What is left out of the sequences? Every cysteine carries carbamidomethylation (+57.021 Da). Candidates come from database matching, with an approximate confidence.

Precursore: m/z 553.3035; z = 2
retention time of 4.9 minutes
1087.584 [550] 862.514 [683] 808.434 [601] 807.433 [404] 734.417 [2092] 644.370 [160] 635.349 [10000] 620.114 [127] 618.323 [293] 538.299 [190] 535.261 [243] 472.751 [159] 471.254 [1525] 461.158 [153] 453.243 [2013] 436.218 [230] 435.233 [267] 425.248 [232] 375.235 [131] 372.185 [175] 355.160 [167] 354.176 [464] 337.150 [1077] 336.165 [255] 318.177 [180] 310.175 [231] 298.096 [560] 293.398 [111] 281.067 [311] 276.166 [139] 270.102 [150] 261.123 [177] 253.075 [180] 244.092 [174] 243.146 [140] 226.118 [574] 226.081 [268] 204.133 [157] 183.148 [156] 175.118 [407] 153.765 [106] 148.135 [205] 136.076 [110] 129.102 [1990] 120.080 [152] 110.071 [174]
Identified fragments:
* 635.349 = y5
* 734.417 = y6
* 453.243 = b4-H2O
* 471.254 = b4
* 862.514 = y7
* 354.176 = b3-H2O
* 175.118 = y1
* 618.323 = y5-NH3
* 226.081 = b2-H2O
* 538.299 = y4
* 318.177 = y5(2+)
* 261.123 = PY internal
* 372.185 = b3
* 244.092 = b2
* 355.160 = b3-NH3
* 243.146 = NK internal
* 276.166 = y2
* 375.235 = y3
* 136.076 = imm(Y)
Possible identities:
  ENKVPYVTR (secure, 99%)
PTMs: none
Molecular formula: C49H80N14O15
Cleavages seen: 7 of 8
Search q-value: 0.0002

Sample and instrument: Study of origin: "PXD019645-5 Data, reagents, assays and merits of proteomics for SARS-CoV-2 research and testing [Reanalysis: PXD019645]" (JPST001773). The digestion used trypsin. Acquired on Orbitrap Fusion Lumos.